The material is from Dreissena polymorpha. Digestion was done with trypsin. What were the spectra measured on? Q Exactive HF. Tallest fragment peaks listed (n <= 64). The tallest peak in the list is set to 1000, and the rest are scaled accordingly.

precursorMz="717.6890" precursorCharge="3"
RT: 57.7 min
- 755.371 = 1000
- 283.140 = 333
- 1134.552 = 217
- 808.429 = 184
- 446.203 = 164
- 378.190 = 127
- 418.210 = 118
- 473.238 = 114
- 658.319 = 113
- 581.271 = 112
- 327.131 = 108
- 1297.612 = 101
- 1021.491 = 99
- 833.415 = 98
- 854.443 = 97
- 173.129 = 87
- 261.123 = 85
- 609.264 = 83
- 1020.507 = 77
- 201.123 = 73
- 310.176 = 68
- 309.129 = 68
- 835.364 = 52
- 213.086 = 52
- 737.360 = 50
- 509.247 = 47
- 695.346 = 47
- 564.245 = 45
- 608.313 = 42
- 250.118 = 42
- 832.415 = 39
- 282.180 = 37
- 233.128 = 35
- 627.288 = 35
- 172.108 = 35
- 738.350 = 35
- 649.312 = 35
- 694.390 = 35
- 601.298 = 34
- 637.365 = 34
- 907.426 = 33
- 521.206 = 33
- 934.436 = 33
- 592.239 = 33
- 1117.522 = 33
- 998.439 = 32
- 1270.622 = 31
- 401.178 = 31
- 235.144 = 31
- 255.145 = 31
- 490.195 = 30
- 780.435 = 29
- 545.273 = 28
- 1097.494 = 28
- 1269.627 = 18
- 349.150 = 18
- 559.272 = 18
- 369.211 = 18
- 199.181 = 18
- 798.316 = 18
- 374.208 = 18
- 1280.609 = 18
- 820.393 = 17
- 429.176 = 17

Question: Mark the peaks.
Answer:
173.13,a2
201.12,b2
213.09,int. PD
282.18,b3-H2O
283.14,int. PGQ
309.13,int. HGN
310.18,y2
327.13,int. YY
349.15,int. GQY
369.21,b4-H2O
378.19,y6(2+)
446.20,int. PGQY
473.24,y3
490.20,int. PDNY
559.27,b11-NH3(2+)
601.30,y4
609.26,int. PGQYY
637.37,b6
649.31,b12(2+)
658.32,y5
694.39,b7
738.35,y6-NH3
755.37,y6
780.44,a8
808.43,b8
854.44,y7
1020.51,b10
1117.52,b11-NH3
1134.55,b11
1269.63,a12
1297.61,b12

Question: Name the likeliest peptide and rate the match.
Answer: LSVSIHGNPDNYVPGQYYK
How sure: firm

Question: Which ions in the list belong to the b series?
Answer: b2, b6, b7, b8, b10, b11 and b12.

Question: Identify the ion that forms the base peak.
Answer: At m/z 755.371: y6, corresponding to the last 6 residues (PGQYYK), charge 1+.